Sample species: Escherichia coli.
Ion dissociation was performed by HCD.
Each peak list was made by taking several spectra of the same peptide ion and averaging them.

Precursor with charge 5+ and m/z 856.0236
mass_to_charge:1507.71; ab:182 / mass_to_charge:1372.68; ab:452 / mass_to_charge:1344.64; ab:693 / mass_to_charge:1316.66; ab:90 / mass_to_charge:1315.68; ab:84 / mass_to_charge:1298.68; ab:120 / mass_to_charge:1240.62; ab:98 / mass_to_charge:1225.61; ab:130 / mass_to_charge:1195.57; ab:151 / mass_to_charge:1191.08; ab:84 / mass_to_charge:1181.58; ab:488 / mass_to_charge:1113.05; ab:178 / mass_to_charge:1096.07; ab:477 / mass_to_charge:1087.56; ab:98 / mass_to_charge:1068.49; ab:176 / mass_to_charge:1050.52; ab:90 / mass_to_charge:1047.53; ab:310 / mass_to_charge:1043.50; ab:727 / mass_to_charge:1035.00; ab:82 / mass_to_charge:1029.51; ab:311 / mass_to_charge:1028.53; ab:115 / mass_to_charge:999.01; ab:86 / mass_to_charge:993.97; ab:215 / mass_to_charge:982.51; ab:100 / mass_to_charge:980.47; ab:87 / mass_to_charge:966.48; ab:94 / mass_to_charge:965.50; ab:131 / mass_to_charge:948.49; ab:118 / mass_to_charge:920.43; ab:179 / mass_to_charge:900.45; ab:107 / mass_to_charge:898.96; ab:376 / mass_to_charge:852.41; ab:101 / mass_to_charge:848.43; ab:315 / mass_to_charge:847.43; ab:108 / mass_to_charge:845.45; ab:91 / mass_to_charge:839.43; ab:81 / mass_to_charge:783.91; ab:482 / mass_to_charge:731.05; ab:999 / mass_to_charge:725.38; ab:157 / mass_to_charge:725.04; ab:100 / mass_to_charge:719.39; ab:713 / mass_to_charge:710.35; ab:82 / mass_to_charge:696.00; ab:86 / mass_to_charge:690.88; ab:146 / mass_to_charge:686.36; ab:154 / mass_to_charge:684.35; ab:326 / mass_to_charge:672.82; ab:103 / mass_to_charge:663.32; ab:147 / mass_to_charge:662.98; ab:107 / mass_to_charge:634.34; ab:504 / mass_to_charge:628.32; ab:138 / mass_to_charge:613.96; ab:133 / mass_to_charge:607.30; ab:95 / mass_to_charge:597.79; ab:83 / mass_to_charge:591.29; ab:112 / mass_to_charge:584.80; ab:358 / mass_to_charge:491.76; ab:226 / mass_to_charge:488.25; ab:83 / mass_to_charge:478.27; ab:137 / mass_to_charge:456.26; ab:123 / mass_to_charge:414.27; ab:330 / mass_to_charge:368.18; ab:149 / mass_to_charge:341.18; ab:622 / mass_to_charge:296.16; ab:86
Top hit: GFDDHSKLFFPQPDAHFVPPTVTEEGIVWPEGSRPPSR
Certainty: 90%
Modified residues: none
Intensity explained: 52%
Assignments:
296.16	PPT internal
456.26	y4
491.76	y9++
584.80	y10++
597.79	b10++
613.96	b16+++
634.34	y11++
662.98	b17+++
663.32	b17+++ 13C
690.88	y12++
696.00	b18+++
710.35	b12++
719.39	y13++
731.05	y20+++
783.91	y14++
839.43	y15-H2O++
848.43	y15++
898.96	y16++
920.43	b16++
948.49	y17++
982.51	y9
993.97	b17++
999.01	y18++
1035.00	b18-NH3++
1043.50	b18++
1087.56	y20-NH3++
1096.07	y20++
1191.08	b21++
1240.62	b22++